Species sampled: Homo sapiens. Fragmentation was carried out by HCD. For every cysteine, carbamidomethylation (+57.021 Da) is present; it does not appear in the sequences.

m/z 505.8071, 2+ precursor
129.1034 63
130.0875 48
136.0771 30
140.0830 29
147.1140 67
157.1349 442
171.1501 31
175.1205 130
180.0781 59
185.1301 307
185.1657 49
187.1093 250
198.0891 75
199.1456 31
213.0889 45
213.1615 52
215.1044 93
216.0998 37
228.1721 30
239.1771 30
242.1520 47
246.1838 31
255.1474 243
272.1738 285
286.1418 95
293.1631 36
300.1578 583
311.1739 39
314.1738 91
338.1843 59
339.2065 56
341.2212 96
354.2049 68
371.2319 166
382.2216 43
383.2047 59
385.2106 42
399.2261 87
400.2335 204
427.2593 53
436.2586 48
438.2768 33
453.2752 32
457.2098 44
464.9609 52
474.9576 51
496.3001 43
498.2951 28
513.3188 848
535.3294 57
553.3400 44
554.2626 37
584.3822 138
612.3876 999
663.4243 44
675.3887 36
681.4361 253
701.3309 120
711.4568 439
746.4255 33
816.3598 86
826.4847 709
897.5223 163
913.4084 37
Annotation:
ion	m/z
y1 +R	175.12
y2 +P	272.17
y3 +Q	400.23
y4 +L	513.32
y5 +V	612.39
y6 +V	711.46
y7 +D	826.48
y8 +A	897.52
b2 +LA	185.13
b3 +D	300.16
b4 +V	399.23
b5 +V	498.30
y2-NH3	255.15
y3-H2O	382.22
y3-NH3	383.20
a2	157.13
a4	371.23
int(VV-CO)	171.15
int(VL-CO)	185.17
int(DV-CO)	187.11
int(VV)	199.15
int(VL)	213.16
int(DV)	215.10
int(LQ)	242.15
int(ADV)	286.14
int(DVV)	314.17
int(LQP)	339.21
int(VLQ)	341.22
int(ADVV)	385.21
int(DVVL)	427.26
int(VLQP)	438.28
Candidate sequences:
1. LADVVLQPR 0.99
Calculated monoisotopic mass: 1009.5920 Da
Precursor error: +7.5 ppm
Protein: Mitochondrial-processing peptidase subunit alpha (PMPCA, Q10713)
Measured neutral mass: 1009.600 Da
Stretches of unproven order: none